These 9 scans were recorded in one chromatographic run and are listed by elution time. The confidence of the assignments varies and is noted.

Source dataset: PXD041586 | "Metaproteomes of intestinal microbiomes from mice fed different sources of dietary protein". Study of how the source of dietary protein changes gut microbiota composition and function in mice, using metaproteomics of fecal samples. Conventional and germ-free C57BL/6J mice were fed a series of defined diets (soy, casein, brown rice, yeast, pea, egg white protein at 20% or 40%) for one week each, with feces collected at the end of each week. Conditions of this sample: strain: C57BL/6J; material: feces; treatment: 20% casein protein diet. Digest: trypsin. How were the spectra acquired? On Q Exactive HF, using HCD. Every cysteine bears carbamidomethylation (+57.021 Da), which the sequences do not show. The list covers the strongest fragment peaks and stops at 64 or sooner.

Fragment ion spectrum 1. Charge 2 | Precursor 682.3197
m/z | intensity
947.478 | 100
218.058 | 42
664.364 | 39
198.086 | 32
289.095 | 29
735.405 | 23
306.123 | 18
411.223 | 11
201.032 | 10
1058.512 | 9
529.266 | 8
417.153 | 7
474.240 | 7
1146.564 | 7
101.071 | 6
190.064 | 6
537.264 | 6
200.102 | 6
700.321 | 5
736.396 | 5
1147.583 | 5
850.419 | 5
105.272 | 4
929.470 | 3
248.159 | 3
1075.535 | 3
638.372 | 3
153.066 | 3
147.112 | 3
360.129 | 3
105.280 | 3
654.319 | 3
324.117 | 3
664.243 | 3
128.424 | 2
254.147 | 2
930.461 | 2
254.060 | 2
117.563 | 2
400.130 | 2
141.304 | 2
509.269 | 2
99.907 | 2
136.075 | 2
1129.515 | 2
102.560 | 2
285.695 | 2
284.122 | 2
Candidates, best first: {"GCAQPDAPGVYTK": 0.99}
Theoretical neutral mass: 1362.6238 Da; Backbone bonds with an ion: 9 of 12; From protein: Anionic trypsin-2 (Prss2, P07146); Specificity: one end was not made by the enzyme
Interpreted peaks: y1 at 147.112, y2 at 248.159, y3 at 411.223, y6 at 664.364, y7 at 735.405, y8 at 850.419, y9 at 947.478, y9++ at 474.240, y10 at 1075.535, y11 at 1146.564, b2 at 218.058, b3 at 289.095, b4 at 417.153, y9-H2O at 929.470, y10-NH3 at 1058.512, y10-H2O++ at 529.266, b4-NH3 at 400.130, a2 at 190.064, internal AQ at 200.102, internal PGV at 254.147, internal PDA at 284.122, internal CAQ at 360.129, internal PDAPGV at 537.264, imm(Q) at 101.071, imm(Y) at 136.075

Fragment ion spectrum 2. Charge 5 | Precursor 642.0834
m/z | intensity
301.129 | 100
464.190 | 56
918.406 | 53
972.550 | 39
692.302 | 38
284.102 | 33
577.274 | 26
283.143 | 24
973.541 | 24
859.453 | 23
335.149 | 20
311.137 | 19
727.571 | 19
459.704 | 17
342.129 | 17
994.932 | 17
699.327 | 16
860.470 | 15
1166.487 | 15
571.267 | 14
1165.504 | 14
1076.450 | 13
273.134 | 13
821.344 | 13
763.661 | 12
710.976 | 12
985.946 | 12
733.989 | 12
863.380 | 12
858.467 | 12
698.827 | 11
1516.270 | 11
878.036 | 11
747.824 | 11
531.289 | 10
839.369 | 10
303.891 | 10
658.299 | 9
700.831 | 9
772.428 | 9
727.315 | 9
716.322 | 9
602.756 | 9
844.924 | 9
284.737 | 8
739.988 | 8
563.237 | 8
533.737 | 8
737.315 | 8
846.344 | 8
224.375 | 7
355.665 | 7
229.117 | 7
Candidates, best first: {"YHPTKEN(deam)GGDRETFTHVCSAPEDIECR": 0.65, "none of these": 0.35}
Interpreted peaks: y2 at 335.149, y3 at 464.190, y4 at 577.274, y5 at 692.302, y6 at 821.344, y7 at 918.406, y7++ at 459.704, y9 at 1076.450, b2 at 301.129, b17++ at 985.946, b18+++ at 710.976, b19+++ at 739.988, b20+++ at 763.661, a2 at 273.134, internal DI at 229.117, internal PED at 342.129, internal PTKEN(deam) at 571.267

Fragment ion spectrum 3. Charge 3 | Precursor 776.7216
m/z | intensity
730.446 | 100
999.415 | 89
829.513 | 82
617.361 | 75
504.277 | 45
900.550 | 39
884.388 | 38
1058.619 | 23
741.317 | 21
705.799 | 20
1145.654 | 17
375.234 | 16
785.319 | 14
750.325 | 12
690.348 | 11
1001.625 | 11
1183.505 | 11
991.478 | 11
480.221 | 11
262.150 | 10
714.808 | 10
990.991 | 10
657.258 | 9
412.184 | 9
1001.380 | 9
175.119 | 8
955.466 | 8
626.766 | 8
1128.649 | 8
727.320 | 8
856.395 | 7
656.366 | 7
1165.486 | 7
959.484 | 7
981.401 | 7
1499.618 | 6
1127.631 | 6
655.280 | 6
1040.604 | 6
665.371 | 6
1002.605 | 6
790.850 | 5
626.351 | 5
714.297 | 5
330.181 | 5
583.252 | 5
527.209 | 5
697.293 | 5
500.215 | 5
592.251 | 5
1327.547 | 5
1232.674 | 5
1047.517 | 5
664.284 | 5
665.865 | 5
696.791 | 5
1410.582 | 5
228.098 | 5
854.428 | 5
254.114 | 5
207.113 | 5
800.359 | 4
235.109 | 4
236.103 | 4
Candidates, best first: {"DSW(diox)VHGAVDPSSGTAVLLEISR": 0.80, "none of these": 0.20}
Interpreted peaks: y1 at 175.119, y2 at 262.150, y3 at 375.234, y4 at 504.277, y5 at 617.361, y6 at 730.446, y7 at 829.513, y8 at 900.550, y10 at 1058.619, y11 at 1145.654, y12 at 1232.674, y13++ at 665.371, b5 at 657.258, b7 at 785.319, b8 at 884.388, b9 at 999.415, b9++ at 500.215, b11 at 1183.505, b11++ at 592.251, b13 at 1327.547, b13++ at 664.284, b14++ at 714.808, b15 at 1499.618, b15++ at 750.325, b17++ at 856.395, y10-H2O at 1040.604, y11-H2O at 1127.631, y13-H2O++ at 656.366, b9-H2O at 981.401, b11-H2O at 1165.486, b11-H2O++ at 583.252, b12-H2O++ at 626.766, b13-H2O++ at 655.280, b14-H2O at 1410.582, b14-H2O++ at 705.799, b15-H2O++ at 741.317, b16-H2O++ at 790.850

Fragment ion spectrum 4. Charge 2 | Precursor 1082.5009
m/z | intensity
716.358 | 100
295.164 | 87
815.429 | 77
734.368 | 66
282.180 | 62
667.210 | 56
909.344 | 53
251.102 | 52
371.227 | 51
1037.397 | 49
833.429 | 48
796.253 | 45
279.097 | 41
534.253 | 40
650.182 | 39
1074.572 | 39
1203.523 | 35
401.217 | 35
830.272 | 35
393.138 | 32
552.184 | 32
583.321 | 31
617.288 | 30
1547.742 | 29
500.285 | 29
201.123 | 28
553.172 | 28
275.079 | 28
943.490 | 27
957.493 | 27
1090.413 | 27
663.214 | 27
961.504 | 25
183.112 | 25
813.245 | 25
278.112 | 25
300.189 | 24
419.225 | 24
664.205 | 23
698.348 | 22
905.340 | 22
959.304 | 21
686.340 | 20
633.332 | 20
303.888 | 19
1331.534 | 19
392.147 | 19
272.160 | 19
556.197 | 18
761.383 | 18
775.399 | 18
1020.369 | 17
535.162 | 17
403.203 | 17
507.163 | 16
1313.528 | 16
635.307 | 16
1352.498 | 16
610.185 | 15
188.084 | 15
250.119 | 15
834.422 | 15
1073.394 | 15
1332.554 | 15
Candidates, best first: {"VTVAFTDVQLEGGCNYDYI": 0.90}
Theoretical neutral mass: 2162.9830 Da; Backbone bonds with an ion: 8 of 18; From protein: Scavenger receptor cysteine-rich domain-containing protein DMBT1 (Dmbt1, Q60997); Specificity: one end was not made by the enzyme
Interpreted peaks: y2 at 295.164, y9 at 1090.413, y11 at 1331.534, b2 at 201.123, b3 at 300.189, b4 at 371.227, b7 at 734.368, b8 at 833.429, b9 at 961.504, b10 at 1074.572, y9-NH3 at 1073.394, y11-H2O at 1313.528, b2-H2O at 183.112, b3-H2O at 282.180, b5-H2O at 500.285, b7-H2O at 716.358, b8-H2O at 815.429, b9-H2O at 943.490, internal TVA at 272.160, internal GGC at 275.079, internal NYD at 393.138, internal TVAF at 419.225, internal CNYD at 553.172, internal NYDY at 556.197

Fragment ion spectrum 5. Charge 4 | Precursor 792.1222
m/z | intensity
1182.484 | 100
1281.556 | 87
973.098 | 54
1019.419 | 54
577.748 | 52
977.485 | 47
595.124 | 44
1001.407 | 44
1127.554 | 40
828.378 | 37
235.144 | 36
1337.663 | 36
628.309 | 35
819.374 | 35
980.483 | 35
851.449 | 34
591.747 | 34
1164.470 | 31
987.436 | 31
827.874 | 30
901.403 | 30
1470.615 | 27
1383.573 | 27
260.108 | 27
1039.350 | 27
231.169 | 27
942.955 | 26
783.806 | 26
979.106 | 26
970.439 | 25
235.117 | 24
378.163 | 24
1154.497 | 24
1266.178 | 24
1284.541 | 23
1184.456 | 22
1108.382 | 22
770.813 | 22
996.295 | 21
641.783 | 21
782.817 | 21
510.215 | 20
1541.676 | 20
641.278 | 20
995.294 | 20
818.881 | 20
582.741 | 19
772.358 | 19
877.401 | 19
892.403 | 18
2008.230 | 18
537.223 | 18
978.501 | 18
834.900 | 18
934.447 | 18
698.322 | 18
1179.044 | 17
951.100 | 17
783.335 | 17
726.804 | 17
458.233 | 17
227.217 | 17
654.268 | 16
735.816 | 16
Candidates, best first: {"VYDLHGSCSYVLASVCHPKPGDEEFSIV": 0.90}
Theoretical neutral mass: 3164.4583 Da; Backbone bonds with an ion: 8 of 27; From protein: Mucin-2 (Fcgbp, E9Q9C6); Specificity: one end was not made by the enzyme
Interpreted peaks: y2 at 231.169, y17++ at 942.955, y24+++ at 892.403, b3 at 378.163, b5 at 628.309, b7 at 772.358, b9 at 1019.419, b9++ at 510.215, b10 at 1182.484, b10++ at 591.747, b11 at 1281.556, b11++ at 641.278, b26+++ at 979.106, y8-H2O at 877.401, y17-NH3++ at 934.447, b9-H2O at 1001.407, b10-H2O at 1164.470, b10-H2O++ at 582.741, a2 at 235.144, b11++ iso1 at 641.783

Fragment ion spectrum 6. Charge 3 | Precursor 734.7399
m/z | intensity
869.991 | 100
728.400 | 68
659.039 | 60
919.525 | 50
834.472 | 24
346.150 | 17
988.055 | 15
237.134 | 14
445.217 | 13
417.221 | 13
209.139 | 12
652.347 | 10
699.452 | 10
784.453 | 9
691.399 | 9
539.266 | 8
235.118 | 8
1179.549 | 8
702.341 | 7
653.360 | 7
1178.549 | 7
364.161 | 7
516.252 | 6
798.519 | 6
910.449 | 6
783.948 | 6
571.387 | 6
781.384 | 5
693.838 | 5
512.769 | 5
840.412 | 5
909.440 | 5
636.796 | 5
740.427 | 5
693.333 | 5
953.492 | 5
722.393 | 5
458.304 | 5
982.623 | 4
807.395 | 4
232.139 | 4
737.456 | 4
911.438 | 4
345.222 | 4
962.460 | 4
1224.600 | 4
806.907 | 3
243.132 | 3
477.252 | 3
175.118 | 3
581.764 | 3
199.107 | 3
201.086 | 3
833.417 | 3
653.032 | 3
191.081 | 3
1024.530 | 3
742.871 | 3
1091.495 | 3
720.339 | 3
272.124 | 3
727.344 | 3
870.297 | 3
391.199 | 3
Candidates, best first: {"EPHVATSPRDEALVQLLLGR picked at isotope +1": 0.99}
Theoretical neutral mass: 2200.1964 Da; Backbone bonds with an ion: 14 of 19; From protein: Aminopeptidase NAALADL1 (Naaladl1, Q7M758)
Interpreted peaks: y1 at 175.118, y2 at 232.139, y3 at 345.222, y4 at 458.304, y5 at 571.387, y6 at 699.452, y7 at 798.519, y9 at 982.623, y13++ at 740.427, y14++ at 783.948, y15++ at 834.472, y16++ at 869.991, y17++ at 919.525, y18++ at 988.055, y18+++ at 659.039, b3 at 364.161, b13++ at 702.341, b3-H2O at 346.150, b4-H2O at 445.217, b5-H2O at 516.252, b12-H2O++ at 636.796, b13-H2O++ at 693.333, b13-NH3++ at 693.838, b14-H2O++ at 742.871, b15-H2O++ at 806.907, b15-NH3++ at 807.395, a2 at 199.107, prec-H2O+++ at 728.400, internal EA at 201.086, internal HV-CO at 209.139, internal PH at 235.118, internal HV at 237.134, y14++ iso1 at 784.453

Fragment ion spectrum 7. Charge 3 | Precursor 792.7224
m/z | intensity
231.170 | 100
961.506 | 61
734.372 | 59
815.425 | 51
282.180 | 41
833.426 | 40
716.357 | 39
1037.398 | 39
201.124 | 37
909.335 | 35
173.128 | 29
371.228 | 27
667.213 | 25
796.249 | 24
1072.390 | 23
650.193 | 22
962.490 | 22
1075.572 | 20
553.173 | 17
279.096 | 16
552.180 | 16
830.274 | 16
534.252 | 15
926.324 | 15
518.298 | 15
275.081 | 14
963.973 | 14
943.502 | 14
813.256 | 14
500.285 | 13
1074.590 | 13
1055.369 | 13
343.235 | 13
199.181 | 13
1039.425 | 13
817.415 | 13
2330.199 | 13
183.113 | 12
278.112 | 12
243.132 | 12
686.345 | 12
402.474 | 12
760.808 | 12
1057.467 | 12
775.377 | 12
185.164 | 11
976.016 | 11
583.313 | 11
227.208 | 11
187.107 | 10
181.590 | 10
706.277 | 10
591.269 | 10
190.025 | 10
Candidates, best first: {"VTVAFTDVQLEGGCNYDYILV": 0.90}
Theoretical neutral mass: 2375.1355 Da; Backbone bonds with an ion: 8 of 20; From protein: Scavenger receptor cysteine-rich domain-containing protein DMBT1 (Dmbt1, Q60997); Specificity: one end was not made by the enzyme
Interpreted peaks: y2 at 231.170, b2 at 201.124, b4 at 371.228, b5 at 518.298, b7 at 734.372, b8 at 833.426, b9 at 961.506, b10 at 1074.590, b2-H2O at 183.113, b3-H2O at 282.180, b5-H2O at 500.285, b7-H2O at 716.357, b8-H2O at 815.425, b9-H2O at 943.502, a2 at 173.128, a4 at 343.235, internal LE at 243.132, internal CN at 275.081, internal NY at 278.112, internal YD at 279.096, internal CNYD at 553.173

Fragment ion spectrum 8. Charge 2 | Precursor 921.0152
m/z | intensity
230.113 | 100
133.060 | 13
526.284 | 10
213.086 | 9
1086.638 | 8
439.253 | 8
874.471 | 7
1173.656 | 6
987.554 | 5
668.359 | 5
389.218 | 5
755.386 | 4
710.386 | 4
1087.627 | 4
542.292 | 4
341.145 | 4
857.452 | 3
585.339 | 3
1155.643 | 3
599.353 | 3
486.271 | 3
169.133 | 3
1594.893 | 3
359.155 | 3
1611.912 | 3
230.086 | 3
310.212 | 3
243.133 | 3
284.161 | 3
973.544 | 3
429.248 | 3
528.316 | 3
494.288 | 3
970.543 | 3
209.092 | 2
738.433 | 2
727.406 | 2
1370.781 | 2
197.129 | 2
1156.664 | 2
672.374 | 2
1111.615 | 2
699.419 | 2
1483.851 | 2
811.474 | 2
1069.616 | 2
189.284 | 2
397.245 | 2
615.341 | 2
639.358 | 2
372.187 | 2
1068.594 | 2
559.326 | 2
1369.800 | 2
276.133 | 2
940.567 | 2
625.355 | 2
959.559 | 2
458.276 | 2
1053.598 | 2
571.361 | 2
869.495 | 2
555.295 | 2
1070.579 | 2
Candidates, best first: {"QFLLGPAFLVSPVLEPN": 0.99}
Theoretical neutral mass: 1840.0135 Da; Backbone bonds with an ion: 12 of 16; From protein: Sucrase-isomaltase, intestinal (Mgam, A0A571BF69); Specificity: one end was not made by the enzyme
Interpreted peaks: y1 at 133.060, y2 at 230.113, y3 at 359.155, y6 at 668.359, y7 at 755.386, b2 at 276.133, b3 at 389.218, b5 at 559.326, b7 at 727.406, b8 at 874.471, b9 at 987.554, b10 at 1086.638, b11 at 1173.656, b13 at 1369.800, b15 at 1611.912, y2-NH3 at 213.086, y3-H2O at 341.145, b3-NH3 at 372.187, b5-NH3 at 542.292, b6-NH3 at 639.358, b7-NH3 at 710.386, b8-NH3 at 857.452, b9-NH3 at 970.543, b10-NH3 at 1069.616, b11-H2O at 1155.643, b15-NH3 at 1594.893, a7 at 699.419, internal PV-CO at 169.133, internal PV at 197.129, internal LE at 243.133, internal VSP at 284.161, internal PVL at 310.212, internal LVSP at 397.245, internal PAFL at 429.248, internal PVLE at 439.253, internal PAFLV at 528.316

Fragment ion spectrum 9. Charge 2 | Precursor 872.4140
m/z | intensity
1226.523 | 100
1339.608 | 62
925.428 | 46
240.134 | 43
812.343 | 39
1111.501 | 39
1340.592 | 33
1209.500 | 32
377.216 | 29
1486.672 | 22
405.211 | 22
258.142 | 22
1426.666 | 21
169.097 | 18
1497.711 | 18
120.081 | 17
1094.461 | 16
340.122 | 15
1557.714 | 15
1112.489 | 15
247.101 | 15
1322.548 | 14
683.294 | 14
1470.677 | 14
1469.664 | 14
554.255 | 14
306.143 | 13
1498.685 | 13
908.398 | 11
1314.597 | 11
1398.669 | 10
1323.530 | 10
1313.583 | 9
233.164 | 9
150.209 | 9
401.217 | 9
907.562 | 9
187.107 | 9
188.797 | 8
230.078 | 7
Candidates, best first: {"VSAFIDWIEETIANN, carrying a sodium ion in place of a proton (+21.982 Da) at an undetermined site": 0.90}
Interpreted peaks: y2 at 247.101, y6 at 683.294, y7 at 812.343, y8 at 925.428, y9 at 1111.501, y10 at 1226.523, y11 at 1339.608, y12 at 1486.672, y13 at 1557.714, b2 at 187.107, b3 at 258.142, b4 at 405.211, b11 at 1313.583, b12 at 1426.666, b13 at 1497.711, y2-NH3 at 230.078, y8-NH3 at 908.398, y9-NH3 at 1094.461, y10-NH3 at 1209.500, y12-NH3 at 1469.664, b2-H2O at 169.097, b3-H2O at 240.134, a4 at 377.216, internal SAF at 306.143, imm(F) at 120.081, b11 iso1 at 1314.597, y12-NH3 iso1 at 1470.677